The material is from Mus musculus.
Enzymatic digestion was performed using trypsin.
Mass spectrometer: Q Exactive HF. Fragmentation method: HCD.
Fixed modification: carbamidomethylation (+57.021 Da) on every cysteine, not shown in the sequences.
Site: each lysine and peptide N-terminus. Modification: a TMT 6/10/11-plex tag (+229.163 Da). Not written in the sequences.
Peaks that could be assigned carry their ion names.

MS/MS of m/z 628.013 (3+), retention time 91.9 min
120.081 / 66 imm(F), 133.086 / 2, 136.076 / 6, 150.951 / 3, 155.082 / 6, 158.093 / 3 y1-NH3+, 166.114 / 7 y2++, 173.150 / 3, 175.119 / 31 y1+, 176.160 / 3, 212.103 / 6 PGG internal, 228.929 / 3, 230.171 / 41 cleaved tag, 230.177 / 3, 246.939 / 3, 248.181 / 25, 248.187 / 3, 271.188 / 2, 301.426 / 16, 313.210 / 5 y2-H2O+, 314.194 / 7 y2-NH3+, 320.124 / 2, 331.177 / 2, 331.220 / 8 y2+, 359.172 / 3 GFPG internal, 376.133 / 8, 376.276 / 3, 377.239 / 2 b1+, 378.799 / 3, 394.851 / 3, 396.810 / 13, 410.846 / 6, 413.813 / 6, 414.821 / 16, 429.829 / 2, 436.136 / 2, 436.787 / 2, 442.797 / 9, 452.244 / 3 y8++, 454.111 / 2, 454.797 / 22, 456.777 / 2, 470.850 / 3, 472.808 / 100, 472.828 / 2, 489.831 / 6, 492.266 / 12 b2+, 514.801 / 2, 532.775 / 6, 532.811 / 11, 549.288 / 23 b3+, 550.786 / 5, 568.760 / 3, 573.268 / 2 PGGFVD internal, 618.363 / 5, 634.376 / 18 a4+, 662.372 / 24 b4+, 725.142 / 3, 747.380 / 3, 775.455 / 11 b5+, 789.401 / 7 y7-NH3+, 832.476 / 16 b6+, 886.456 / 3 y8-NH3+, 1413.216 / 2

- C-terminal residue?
  That is arginine (R).

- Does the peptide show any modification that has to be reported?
  Negative.

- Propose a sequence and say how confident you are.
  - FDGLLGFPGGFVDRR, probability 99%

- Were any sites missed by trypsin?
  1, on the C-terminal side of R14.

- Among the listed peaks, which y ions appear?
  y1, y2 and y8.

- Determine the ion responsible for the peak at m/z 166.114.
  The ion y2++ accounts for m/z 166.114: the last 2 residues (RR), charge 2+.

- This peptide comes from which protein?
  Tudor-interacting repair regulator protein (Nudt16l1, Q8VHN8), residues 56 to 70.